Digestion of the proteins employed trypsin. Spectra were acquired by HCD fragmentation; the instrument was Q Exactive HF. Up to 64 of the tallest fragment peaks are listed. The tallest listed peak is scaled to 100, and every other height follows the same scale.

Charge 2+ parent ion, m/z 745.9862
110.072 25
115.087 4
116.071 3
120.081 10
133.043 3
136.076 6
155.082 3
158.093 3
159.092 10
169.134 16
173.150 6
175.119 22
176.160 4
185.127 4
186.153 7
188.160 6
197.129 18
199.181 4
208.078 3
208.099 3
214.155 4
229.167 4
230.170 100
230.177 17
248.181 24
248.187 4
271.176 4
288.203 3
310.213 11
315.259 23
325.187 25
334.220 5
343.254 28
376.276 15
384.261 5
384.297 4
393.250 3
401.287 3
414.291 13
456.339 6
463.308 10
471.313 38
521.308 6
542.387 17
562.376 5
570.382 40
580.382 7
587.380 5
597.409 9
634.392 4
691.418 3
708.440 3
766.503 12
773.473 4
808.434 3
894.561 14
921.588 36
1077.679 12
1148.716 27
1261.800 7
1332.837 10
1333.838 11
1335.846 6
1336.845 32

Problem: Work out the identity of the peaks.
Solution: 175.119 y1+ +R; 288.203 y2+ +I; 401.287 y3+ +L; 597.409 y5+ +PV; 921.588 y8+ +PVQ; 1077.679 y10+ +GV; 1148.716 y11+ +A; 343.254 b1+ +(+229.16)-I; 414.291 b2+ +A; 471.313 b3+ +G; 570.382 b4+ +V; 766.503 b6+ +PV; 894.561 b7+ +Q; 158.093 y1-NH3+; 271.176 y2-NH3+; 384.261 y3-NH3+; 580.382 y5-NH3+; 708.440 y6-NH3+; 315.259 a1+; 542.387 a4+; 310.213 int PVL; 325.187 int PVQ; 521.308 int PVQPV; 634.392 int PVQPVL; 230.170 cleaved tag

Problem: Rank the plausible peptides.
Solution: (+229.16)-IAGVPVQPVLIR
Certainty: 99%

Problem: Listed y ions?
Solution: y1, y2, y3, y5, y8, y10 and y11.

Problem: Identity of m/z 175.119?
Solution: Assignment for m/z 175.119: y1+, i.e. the last residue (R), charge 1+.